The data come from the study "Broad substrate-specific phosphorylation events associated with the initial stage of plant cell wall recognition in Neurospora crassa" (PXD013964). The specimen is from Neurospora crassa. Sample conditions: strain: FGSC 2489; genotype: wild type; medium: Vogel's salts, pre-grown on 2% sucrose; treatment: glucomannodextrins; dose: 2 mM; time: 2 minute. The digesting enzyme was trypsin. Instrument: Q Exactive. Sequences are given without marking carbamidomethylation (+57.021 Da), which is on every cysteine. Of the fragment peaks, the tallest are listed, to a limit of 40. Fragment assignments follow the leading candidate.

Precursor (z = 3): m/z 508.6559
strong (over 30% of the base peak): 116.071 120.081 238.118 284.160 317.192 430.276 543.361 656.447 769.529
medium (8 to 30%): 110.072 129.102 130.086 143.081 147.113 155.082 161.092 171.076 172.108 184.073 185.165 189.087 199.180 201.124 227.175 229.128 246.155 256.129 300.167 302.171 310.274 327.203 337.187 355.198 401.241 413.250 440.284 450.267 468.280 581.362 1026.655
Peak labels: 246.16 -> y2 +GR[+14.0157], 317.19 -> y3 +A, 430.28 -> y4 +L, 543.36 -> y5 +L, 656.45 -> y6 +I, 769.53 -> y7 +L, 1026.66 -> y10 +GTV, 189.09 -> b2 +ST, 302.17 -> b3 +L, 401.24 -> b4 +V, 172.11 -> y1-17, 229.13 -> y2-17, 300.17 -> y3-17, 413.25 -> y4-17, 171.08 -> b2-18, 284.16 -> b3-18, 161.09 -> a2, 155.08 -> internal PG, 199.18 -> internal LI-28, 201.12 -> internal TV, 227.18 -> internal LI, 238.12 -> internal PGT-18, 256.13 -> internal PGT, 355.20 -> internal VPGT, 468.28 -> internal PGTVL, 581.36 -> internal PGTVLI
Peptide: STLVPGTVLILLAGR[+14.0157], 90%
Molecular formula: C70H126N18O19
Monoisotopic mass: 1522.9447 Da
Error: +0.8 ppm
Bond coverage: 10 of 14